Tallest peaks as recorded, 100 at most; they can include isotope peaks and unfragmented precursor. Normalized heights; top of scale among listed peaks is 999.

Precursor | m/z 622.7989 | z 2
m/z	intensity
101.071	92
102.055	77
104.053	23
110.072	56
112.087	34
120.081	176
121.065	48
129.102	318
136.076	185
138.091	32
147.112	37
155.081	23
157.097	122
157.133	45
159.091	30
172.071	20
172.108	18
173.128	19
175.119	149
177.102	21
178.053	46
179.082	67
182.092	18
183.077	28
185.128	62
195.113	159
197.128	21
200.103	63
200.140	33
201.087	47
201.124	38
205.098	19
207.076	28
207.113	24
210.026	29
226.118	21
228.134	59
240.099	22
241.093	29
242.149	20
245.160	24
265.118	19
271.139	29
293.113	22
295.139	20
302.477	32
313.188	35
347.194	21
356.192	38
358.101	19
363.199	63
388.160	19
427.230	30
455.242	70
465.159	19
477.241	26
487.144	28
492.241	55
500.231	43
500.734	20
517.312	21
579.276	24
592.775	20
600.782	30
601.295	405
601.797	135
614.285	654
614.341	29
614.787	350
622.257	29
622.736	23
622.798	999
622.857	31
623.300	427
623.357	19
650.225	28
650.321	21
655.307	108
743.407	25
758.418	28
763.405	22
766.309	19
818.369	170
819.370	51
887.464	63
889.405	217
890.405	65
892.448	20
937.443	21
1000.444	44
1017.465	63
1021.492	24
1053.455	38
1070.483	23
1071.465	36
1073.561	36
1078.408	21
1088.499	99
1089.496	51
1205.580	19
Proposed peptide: (carb)-LAQAYYESTR
Estimated probability: 0.85
Runners-up: nothing close
Mods: carbamylation on the N-terminus
Molecular formula: C54H81N15O19
Precursor mass error: -0.1 ppm
Protein: Filaggrin (FLG, P20930)
Organism: Homo sapiens
Peak assignments: y1 175.119, y3 363.199, y4 492.241, y5 655.307, y6 818.369, y7 889.405, y8 1017.465, y9 1088.499, b1 157.097, b2 228.134, b3 356.192, b4 427.230, b9 1070.483, y8-NH3 1000.444, y8-H2O²⁺ 500.231, y9-NH3 1071.465, b9-NH3 1053.455, a1 129.102, a2 200.140, p-NH3²⁺ 614.285, p²⁺ 622.798, internal-AQ-CO 172.108, internal-AQ 200.103, internal-YE-CO 265.118, internal-AQA 271.139, internal-YE 293.113, imm(Q) 101.071, imm(E) 102.055, imm(R-NH3) 112.087, imm(Y) 136.076, y8-H2O²⁺+i 500.734, p-NH3²⁺+i 614.787, p²⁺+i 623.300, y6+i 819.370, y7+i 890.405, y9+i 1089.496

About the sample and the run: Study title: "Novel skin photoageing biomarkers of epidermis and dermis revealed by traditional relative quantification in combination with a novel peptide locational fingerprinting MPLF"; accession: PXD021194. Species sampled: Homo sapiens. Sample details: material: skin epidermis. Enzyme used for proteolysis: trypsin. Instrument and fragmentation method: Q Exactive, HCD.